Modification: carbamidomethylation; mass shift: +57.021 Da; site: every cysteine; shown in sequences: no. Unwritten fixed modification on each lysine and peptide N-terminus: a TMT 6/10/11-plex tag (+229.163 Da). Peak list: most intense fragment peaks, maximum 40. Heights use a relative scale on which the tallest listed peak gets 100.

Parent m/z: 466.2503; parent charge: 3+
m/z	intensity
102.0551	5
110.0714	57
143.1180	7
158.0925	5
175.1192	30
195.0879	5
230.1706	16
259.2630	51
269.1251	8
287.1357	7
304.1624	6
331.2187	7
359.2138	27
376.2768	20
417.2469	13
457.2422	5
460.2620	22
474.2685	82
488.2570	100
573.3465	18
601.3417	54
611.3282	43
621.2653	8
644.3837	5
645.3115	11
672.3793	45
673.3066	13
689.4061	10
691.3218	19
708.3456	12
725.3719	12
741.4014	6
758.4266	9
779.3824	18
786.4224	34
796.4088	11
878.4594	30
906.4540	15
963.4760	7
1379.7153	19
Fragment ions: 175.1192 y1, 304.1624 y2, 417.2469 y3, 474.2685 y4, 611.3282 y5, 725.3719 y6, 796.4088 y7, 359.2138 b1, 488.2570 b2, 601.3417 b3, 672.3793 b4, 786.4224 b5, 158.0925 y1-NH3, 287.1357 y2-NH3, 457.2422 y4-NH3, 708.3456 y6-NH3, 779.3824 y7-NH3, 906.4540 b6-NH3, 963.4760 b7-NH3, 331.2187 a1, 460.2620 a2, 573.3465 a3, 644.3837 a4, 758.4266 a5, 195.0879 int HG, 102.0551 imm(E), 110.0714 imm(H), 230.1706 whole tag
Candidates: {"EEIANHGLER": "99%"}
Modified residues: only the fixed ones
Monoisotopic mass: 1395.7309 Da
Intensity explained: 77%
Backbone bonds with an ion: 9 of 9
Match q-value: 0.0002
Source protein: GMP synthase [glutamine-hydrolyzing] (guaA, P29727)
Residues: 421-430
Protein's organism: Bacillus subtilis

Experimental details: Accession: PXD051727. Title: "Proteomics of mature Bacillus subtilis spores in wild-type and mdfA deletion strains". Sample species: Bacillus subtilis PY79. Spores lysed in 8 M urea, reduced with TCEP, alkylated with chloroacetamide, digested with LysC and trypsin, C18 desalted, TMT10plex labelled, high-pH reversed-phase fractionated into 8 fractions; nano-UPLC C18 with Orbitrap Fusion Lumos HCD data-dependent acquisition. The digestion used trypsin.